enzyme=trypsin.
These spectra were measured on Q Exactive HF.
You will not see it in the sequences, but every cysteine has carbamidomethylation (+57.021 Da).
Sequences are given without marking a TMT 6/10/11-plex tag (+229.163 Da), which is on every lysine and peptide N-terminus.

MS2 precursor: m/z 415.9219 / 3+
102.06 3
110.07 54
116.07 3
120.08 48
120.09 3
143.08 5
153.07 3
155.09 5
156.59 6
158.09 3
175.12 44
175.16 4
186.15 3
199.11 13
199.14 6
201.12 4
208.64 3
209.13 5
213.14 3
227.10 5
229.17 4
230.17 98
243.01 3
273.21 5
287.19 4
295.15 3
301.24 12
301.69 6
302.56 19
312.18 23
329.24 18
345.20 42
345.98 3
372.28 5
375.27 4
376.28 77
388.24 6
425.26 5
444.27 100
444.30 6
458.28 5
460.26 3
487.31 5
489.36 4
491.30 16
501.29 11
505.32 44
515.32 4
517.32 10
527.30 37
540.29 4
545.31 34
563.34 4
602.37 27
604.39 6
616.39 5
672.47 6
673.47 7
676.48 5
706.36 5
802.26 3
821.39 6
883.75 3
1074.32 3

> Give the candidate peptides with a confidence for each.
DVTVPEK, probability 95%

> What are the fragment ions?
- 376.28: y1
- 505.32: y2
- 602.37: y3
- 301.69: y3²⁺
- 345.20: b1
- 444.27: b2
- 545.31: b3
- 487.31: y2-H2O
- 527.30: b3-H2O
- 517.32: a3
- 199.11: internal-PE-CO
- 201.12: internal-VT
- 227.10: internal-PE
- 102.06: imm E
- 230.17: whole tag
Likely co-fragmented peptide: VDFDDIHR, 3+, precursor 415.89. Ions: y1 175.12, y2 312.18, y3 425.26, y4 540.29, b4 706.36, b5 821.39